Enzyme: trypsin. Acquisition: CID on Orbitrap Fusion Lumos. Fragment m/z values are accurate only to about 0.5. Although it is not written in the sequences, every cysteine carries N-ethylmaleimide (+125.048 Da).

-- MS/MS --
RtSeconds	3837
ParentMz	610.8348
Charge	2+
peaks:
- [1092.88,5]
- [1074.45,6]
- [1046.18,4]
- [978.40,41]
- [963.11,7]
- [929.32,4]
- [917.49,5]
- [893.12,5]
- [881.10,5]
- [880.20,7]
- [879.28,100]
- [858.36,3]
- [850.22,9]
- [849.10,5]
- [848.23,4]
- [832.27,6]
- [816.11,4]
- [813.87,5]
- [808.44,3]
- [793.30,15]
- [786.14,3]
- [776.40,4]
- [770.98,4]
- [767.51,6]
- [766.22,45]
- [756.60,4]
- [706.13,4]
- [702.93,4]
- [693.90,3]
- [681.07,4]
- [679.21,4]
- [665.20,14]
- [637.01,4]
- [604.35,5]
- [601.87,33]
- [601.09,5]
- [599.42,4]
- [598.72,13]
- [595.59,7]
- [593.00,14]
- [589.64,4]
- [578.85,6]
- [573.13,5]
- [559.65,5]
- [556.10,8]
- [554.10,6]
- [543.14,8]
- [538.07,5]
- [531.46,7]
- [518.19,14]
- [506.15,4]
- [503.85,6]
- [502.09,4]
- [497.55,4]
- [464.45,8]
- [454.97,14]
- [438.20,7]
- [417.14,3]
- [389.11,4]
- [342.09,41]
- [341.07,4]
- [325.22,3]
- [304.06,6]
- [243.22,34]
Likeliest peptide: NGAVITFTLER, probability 99%
PTMs: none
Molecular formula: C54H89N15O17
Matched intensity: 59%
Cleavages seen: 7 of 10
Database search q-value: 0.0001
Residues the ladder does not order: N1-A3, E10-R11
Annotated peaks:
y2 304.06
y3 417.14
y4 518.19
y5 665.20
y6 766.22
y7 879.28
y8 978.40
b3 243.22
b4 342.09
b5 454.97
b6 556.10
b9 917.49
b5-NH3 438.20
b6-H2O 538.07
parent-H2O++ 601.87
y7 M+1 880.20